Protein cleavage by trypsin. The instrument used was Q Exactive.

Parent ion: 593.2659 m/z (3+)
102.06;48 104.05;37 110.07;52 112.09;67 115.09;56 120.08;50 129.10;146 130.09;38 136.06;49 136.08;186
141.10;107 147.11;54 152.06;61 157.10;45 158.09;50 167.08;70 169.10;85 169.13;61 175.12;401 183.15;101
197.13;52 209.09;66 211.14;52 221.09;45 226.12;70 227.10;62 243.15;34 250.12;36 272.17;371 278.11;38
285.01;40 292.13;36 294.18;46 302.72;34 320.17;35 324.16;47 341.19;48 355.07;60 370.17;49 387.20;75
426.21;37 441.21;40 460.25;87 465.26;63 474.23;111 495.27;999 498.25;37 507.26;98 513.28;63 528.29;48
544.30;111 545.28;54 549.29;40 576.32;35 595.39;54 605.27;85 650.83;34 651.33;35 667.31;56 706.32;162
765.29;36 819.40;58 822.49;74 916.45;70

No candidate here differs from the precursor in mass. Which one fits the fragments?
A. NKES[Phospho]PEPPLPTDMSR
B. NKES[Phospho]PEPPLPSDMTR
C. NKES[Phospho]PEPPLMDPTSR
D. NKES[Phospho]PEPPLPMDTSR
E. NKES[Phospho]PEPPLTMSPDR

E
Matches among the b and y ions: 7 for A, 7 for B, 8 for C, 7 for D and 10 for E.

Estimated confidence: very high
Annotated peaks:
ion	m/z
E immonium	102.06
M immonium	104.05
R-NH3 immonium	112.09
y1-NH3	158.09
y1	175.12
b2-NH3	226.12
b2	243.15
y3-NH3	370.17
y3	387.20
b4-H3PO4	441.21
y4	474.23
y9-H2O^2	498.25
y9^2	507.26
y5	605.27
b6-H3PO4	667.31
y6	706.32
b6	765.29
y7	819.40
y8	916.45